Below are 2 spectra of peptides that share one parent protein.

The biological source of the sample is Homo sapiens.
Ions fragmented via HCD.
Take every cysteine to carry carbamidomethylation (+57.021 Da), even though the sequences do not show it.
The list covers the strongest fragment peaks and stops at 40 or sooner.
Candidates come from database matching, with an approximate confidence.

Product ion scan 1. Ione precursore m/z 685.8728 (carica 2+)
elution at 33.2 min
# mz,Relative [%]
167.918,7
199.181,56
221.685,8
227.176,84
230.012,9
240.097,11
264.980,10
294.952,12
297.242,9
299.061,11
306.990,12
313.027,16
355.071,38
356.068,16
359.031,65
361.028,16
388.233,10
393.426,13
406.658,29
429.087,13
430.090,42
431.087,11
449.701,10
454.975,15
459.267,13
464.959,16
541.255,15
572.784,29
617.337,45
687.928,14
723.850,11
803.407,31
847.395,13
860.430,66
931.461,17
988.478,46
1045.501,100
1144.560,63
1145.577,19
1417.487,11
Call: ILVGGAGGQ(+0.98)SAAAAAR
P(correct): 0.99
Fragment annotation:
y4 388.233
y5 459.267
y7 617.337
y9 803.407
y10 860.430
y11 931.461
y12 988.478
y13 1045.501
y14 1144.560
y14++ 572.784
b2 227.176
a2 199.181

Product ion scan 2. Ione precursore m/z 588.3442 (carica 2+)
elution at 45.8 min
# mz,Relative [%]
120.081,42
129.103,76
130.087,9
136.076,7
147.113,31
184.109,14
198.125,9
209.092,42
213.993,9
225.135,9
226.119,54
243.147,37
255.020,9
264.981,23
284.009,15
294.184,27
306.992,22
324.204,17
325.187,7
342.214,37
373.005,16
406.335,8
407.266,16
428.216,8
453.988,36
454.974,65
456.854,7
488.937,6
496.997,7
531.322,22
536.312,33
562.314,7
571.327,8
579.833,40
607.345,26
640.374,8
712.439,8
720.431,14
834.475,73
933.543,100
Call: NKVNLAELFK
P(correct): 0.99
Fragment annotation:
y1 147.113
y2 294.184
y3 407.266
y4 536.312
y5 607.345
y6 720.431
y7 834.475
y8 933.543
y9++ 531.322
b2 243.147
b3 342.214
b6 640.374
y1-H2O 129.103
y1-NH3 130.087
b2-H2O 225.135
b2-NH3 226.119
b3-H2O 324.204
b3-NH3 325.187
prec-NH3++ 579.833
int(NLAE) 428.216
immonium F 120.081

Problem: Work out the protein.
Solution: Peroxiredoxin-5, mitochondrial (PRDX5, P30044).

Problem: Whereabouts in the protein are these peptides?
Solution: ILVGGAGGQSAAAAAR (16-31), NKVNLAELFK (74-83).

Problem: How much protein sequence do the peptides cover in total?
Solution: Sequence coverage: 26/214 residues, 12%.